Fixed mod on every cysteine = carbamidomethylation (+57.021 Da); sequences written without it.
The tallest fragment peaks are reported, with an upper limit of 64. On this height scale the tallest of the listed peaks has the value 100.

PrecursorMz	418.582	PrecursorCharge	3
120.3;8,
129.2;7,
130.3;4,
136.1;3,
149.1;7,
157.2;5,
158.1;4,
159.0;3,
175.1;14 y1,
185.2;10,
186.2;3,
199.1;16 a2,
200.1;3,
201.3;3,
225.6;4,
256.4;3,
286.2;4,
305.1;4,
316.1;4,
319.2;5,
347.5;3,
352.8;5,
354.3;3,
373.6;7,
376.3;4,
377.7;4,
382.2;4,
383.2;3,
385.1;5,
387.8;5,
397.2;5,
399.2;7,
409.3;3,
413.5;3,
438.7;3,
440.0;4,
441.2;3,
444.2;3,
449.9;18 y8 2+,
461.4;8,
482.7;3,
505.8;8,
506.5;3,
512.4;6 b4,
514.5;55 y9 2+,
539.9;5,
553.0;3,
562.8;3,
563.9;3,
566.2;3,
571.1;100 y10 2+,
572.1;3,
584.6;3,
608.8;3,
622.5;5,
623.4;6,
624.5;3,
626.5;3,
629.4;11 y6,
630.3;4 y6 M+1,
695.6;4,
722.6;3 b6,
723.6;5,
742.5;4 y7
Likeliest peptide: ILERLPAQGTR [99%]
Calculated monoisotopic mass: 1252.7252 Da

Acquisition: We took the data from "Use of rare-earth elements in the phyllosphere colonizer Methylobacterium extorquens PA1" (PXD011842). The sample was prepared from Methylorubrum extorquens PA1. The protease here was trypsin. MS instrument: Orbitrap Fusion | fragmentation: HCD. Fragment tolerance: 0.5 m/z.